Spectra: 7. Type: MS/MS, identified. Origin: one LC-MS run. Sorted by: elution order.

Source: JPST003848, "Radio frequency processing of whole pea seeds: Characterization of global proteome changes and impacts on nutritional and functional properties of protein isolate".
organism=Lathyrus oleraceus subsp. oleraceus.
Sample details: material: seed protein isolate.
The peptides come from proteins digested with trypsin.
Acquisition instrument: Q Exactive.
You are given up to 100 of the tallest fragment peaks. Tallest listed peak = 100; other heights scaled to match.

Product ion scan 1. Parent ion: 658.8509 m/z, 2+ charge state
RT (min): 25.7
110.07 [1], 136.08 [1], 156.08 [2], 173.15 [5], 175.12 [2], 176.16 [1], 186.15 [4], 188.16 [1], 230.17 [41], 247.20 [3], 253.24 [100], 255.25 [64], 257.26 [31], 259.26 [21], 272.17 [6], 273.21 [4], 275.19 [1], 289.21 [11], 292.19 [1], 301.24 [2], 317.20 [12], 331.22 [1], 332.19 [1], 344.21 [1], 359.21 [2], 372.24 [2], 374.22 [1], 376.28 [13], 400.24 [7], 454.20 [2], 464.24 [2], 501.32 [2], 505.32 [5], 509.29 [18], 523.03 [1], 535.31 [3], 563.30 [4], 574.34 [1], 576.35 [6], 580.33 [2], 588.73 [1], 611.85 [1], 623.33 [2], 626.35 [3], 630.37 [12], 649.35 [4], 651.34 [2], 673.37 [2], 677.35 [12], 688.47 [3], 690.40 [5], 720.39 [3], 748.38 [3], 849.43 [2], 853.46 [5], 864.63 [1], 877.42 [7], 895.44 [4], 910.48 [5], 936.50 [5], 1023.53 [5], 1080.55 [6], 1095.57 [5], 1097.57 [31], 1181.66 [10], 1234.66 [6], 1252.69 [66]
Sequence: (+229.16)-SM(+15.99)YNAEK(+229.16) [0.90]
Bonds covered: 6 of 6 | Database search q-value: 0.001 | Observed mass: 1315.687 Da
Matched peaks: immonium Y = 136.08, tag ion = 230.17, a1 = 289.21, b1 = 317.20, y1 = 376.28, b2-CH4SO = 400.24, b2 = 464.24, y2 = 505.32, b3-CH4SO = 563.30, y3 = 576.35, y4-NH3 = 673.37, b4-CH4SO = 677.35, y4 = 690.40, b5-CH4SO = 748.38, y5 = 853.46, b6-CH4SO = 877.42, y6-CH4SO = 936.50

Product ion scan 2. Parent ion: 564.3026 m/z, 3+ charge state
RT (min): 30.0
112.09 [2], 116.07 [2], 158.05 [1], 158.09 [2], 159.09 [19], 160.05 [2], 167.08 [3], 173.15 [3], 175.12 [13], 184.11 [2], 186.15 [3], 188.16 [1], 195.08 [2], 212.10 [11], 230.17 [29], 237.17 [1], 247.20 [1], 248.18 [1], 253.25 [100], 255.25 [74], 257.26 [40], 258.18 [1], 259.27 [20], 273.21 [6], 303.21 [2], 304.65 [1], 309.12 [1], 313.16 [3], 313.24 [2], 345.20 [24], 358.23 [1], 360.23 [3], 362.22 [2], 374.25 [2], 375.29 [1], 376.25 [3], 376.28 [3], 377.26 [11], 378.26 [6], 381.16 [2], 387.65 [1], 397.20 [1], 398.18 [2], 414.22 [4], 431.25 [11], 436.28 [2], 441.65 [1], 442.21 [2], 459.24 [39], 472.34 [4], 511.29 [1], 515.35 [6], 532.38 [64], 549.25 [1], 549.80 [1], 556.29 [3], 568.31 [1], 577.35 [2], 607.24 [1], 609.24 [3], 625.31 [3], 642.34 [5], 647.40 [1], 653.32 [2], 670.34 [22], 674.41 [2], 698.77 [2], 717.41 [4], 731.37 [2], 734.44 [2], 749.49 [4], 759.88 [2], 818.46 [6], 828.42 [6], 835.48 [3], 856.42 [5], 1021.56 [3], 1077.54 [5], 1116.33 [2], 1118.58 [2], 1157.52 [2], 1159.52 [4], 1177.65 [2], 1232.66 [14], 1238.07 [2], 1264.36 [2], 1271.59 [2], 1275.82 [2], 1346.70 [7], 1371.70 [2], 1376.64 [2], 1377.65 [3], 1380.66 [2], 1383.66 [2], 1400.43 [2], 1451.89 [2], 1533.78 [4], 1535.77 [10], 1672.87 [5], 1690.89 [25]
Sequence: (+229.16)-DNPNWTSDK(+229.16)R [0.99]
Bonds covered: 9 of 9 | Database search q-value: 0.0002 | Observed mass: 1689.886 Da
Matched peaks: immonium R-NH3 = 112.09, y1-NH3 = 158.09, immonium W = 159.09, y1 = 175.12, tag ion = 230.17, y2-NH3²⁺ = 258.18, b1 = 345.20, PNW internal = 398.18, a2 = 431.25, b2-NH3 = 442.21, b2 = 459.24, y6²⁺ = 511.29, y2-NH3 = 515.35, y2 = 532.38, b3 = 556.29, y7²⁺ = 568.31, a4 = 642.34, y3 = 647.40, b4 = 670.34, y4-NH3 = 717.41, y4 = 734.44, y5-NH3 = 818.46, a5 = 828.42, y5 = 835.48, b5 = 856.42, y6 = 1021.56, y7-NH3 = 1118.58, b8 = 1159.52, y8 = 1232.66, y9 = 1346.70, precursor = 1690.89

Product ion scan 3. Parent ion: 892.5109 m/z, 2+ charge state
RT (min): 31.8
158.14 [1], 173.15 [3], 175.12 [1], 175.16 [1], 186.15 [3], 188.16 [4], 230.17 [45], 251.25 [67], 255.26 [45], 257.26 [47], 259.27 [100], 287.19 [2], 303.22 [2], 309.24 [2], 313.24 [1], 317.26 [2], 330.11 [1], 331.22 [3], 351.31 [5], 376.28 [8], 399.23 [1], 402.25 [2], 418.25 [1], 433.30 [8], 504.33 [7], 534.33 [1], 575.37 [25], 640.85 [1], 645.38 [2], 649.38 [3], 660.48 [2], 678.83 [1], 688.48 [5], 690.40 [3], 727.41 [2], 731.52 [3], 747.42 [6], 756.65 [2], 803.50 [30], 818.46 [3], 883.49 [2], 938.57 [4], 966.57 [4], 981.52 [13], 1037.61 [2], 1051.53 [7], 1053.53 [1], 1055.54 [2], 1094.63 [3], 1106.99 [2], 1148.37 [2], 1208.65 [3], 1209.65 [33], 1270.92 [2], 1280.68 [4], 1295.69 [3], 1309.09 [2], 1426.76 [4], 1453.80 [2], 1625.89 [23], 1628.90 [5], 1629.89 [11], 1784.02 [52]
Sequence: (+229.16)-TK(+229.16)DYAGDAAGK(+229.16) [0.99]
Bonds covered: 10 of 10 | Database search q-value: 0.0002 | Observed mass: 1783.007 Da
Matched peaks: tag ion = 230.17, a1 = 303.22, b1 = 331.22, y1 = 376.28, y2 = 433.30, y3 = 504.33, y4 = 575.37, b8²⁺ = 640.85, a2 = 660.48, b2 = 688.48, y5 = 690.40, y10²⁺ = 727.41, y6 = 747.42, b3 = 803.50, y7 = 818.46, a4 = 938.57, b4 = 966.57, y8 = 981.52, b5 = 1037.61, b6 = 1094.63, b7 = 1209.65, b8 = 1280.68, y10 = 1453.80, precursor = 1784.02

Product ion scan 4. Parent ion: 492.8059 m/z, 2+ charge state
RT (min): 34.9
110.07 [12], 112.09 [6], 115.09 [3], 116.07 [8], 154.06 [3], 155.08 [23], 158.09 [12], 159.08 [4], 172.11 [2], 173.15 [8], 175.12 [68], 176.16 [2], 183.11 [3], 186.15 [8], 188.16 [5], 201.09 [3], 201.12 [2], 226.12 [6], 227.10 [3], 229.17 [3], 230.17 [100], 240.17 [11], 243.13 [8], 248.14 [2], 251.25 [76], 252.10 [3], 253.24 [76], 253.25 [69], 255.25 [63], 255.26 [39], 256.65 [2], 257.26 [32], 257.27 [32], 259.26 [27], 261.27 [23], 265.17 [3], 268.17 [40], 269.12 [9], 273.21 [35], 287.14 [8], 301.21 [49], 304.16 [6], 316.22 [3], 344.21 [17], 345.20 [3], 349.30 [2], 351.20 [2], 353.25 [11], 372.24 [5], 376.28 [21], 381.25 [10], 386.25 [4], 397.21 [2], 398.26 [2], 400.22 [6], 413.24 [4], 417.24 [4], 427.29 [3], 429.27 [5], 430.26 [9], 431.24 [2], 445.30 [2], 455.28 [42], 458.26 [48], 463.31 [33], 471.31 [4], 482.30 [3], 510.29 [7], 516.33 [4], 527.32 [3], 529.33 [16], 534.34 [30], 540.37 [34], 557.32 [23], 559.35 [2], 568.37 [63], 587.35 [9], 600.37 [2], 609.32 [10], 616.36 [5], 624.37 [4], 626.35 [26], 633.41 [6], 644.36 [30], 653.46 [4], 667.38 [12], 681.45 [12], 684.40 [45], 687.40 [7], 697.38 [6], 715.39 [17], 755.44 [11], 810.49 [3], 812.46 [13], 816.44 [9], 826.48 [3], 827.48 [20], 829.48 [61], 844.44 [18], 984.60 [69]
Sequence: (+229.16)-APGIIER [0.99]
Bonds covered: 6 of 6 | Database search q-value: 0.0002 | Observed mass: 983.597 Da
Matched peaks: immonium R-NH3 = 112.09, y1-NH3 = 158.09, y1 = 175.12, tag ion = 230.17, PGI internal = 268.17, a1 = 273.21, y2-NH3 = 287.14, b1 = 301.21, y2 = 304.16, PGII internal = 381.25, b2 = 398.26, y3-NH3 = 400.22, GIIE internal = 413.24, y3 = 417.24, a3 = 427.29, b3 = 455.28, PGIIE internal = 510.29, a4 = 540.37, b4 = 568.37, y5 = 587.35, a5 = 653.46, y6-NH3 = 667.38, b5 = 681.45, y6 = 684.40, b6 = 810.49, precursor = 984.60
Another precursor seems to contribute: (+229.16)-NNVSAEVASK(+229.16), charge 3, m/z 492.95; its peaks: y1 = 376.28, b2 = 458.26, y2 = 463.31, y3 = 534.34, b3 = 557.32, y4 = 633.41, b4 = 644.36, b5 = 715.39, b6 = 844.44

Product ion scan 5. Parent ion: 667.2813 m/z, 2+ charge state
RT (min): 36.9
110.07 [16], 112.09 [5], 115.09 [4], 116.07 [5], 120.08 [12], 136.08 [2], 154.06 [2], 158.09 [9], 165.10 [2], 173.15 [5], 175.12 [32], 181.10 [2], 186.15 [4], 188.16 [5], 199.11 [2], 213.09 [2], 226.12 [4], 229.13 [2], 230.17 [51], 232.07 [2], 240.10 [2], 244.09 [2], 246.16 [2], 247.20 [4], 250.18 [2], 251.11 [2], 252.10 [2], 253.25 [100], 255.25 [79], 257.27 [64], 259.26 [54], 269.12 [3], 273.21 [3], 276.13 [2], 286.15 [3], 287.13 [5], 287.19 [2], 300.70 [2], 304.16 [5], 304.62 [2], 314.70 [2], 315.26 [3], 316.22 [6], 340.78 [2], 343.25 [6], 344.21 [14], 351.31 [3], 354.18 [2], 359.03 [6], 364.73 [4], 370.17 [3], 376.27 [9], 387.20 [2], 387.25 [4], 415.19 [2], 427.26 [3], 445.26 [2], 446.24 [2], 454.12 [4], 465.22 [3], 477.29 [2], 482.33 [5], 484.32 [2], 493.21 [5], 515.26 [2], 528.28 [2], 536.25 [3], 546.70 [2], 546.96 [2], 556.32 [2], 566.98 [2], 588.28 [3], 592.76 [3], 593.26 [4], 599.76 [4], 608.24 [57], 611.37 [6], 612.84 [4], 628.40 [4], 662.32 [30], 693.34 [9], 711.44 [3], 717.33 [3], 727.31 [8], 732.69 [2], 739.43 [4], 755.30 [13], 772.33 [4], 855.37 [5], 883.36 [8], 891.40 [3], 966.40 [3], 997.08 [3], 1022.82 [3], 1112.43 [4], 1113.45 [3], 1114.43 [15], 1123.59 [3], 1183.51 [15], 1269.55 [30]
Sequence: [+229.1629]-NC[+45.9877]DFQM[+15.9949]ER [0.90]
Observed mass: 1332.548 Da
Matched peaks: immonium R-NH3 = 112.09, immonium F = 120.08, y1-NH3 = 158.09, y1 = 175.12, tag ion = 230.17, y2-H2O = 286.15, y2-NH3 = 287.13, y2 = 304.16, a1 = 316.22, b1 = 344.21, y3-CH4SO = 387.20, a2 = 465.22, b2 = 493.21, y4-CH4SO = 515.26, b3 = 608.24, y5-CH4SO = 662.32, a4 = 727.31, b4 = 755.30, a5 = 855.37, b5 = 883.36, b6-CH4SO = 966.40

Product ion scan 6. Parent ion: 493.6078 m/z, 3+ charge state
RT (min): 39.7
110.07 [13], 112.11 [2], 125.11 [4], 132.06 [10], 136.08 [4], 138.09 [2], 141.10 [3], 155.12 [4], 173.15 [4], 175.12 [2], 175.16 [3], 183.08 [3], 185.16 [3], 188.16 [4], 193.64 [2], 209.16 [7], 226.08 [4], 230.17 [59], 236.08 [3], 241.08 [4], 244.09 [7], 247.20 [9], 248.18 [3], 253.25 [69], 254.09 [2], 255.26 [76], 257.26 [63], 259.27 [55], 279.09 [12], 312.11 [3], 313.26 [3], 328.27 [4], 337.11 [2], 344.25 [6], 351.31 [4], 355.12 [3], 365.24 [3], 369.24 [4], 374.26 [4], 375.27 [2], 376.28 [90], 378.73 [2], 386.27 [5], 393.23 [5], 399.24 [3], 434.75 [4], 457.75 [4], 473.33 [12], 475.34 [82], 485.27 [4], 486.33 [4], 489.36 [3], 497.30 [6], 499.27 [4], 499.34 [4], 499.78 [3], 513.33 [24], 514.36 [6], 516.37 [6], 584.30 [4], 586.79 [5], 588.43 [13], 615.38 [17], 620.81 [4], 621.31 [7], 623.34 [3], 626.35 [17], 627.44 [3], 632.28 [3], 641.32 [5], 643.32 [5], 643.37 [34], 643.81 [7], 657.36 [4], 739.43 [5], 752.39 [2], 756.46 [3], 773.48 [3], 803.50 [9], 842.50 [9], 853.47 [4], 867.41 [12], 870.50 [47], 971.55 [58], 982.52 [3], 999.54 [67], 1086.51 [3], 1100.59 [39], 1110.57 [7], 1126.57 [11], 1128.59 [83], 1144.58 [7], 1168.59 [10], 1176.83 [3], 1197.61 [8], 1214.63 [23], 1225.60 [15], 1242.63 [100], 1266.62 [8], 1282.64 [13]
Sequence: (+229.16)-YVMEDVHK(+229.16) [0.90]
Bonds covered: 6 of 7 | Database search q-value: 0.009 | Observed mass: 1477.802 Da
Matched peaks: immonium Y = 136.08, tag ion = 230.17, a1 = 365.24, y1 = 376.28, b1 = 393.23, y2 = 513.33, b3 = 623.34, b4 = 752.39, b5 = 867.41

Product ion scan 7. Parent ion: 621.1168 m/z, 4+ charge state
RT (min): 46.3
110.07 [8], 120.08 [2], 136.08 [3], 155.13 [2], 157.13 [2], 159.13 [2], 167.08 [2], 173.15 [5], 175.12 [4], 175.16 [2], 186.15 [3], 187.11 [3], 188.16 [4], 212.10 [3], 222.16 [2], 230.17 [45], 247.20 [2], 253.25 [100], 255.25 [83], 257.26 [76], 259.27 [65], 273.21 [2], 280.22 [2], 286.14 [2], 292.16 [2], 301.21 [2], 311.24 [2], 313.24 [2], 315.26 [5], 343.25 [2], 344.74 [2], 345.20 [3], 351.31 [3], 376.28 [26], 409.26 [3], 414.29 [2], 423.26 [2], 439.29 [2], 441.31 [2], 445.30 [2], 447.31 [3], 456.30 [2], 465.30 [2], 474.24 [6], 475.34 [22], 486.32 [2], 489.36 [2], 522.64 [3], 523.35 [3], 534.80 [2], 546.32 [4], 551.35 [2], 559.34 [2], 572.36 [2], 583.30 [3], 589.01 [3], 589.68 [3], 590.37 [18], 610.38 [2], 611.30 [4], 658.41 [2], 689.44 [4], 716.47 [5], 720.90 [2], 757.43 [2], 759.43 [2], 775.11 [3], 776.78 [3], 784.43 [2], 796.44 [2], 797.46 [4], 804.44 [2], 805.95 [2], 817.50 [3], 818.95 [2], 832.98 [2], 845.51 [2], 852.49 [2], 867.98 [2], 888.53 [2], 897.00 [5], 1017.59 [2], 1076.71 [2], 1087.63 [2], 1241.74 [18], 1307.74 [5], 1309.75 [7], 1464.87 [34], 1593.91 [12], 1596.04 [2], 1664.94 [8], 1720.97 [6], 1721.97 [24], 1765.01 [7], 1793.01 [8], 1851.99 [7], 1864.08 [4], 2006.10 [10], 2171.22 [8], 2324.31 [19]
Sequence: (+229.16)-K(+229.16)EEFK(+229.16)DEAGAVDVK(+229.16) [0.99]
Bonds covered: 10 of 13 | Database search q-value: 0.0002 | Observed mass: 2480.438 Da
Matched peaks: immonium F = 120.08, tag ion = 230.17, AVD internal = 286.14, y1 = 376.28, b3²⁺ = 423.26, y2 = 475.34, y3-H2O = 572.36, y3 = 590.37, y4 = 689.44, b2 = 716.47, b7²⁺ = 797.46, y6 = 817.50, b8²⁺ = 832.98, b3 = 845.51, b9-H2O²⁺ = 852.49, y7 = 888.53, b10²⁺ = 897.00, y8 = 1017.59, b6 = 1464.87, b7 = 1593.91, b8 = 1664.94, b9 = 1721.97, a10 = 1765.01, b10 = 1793.01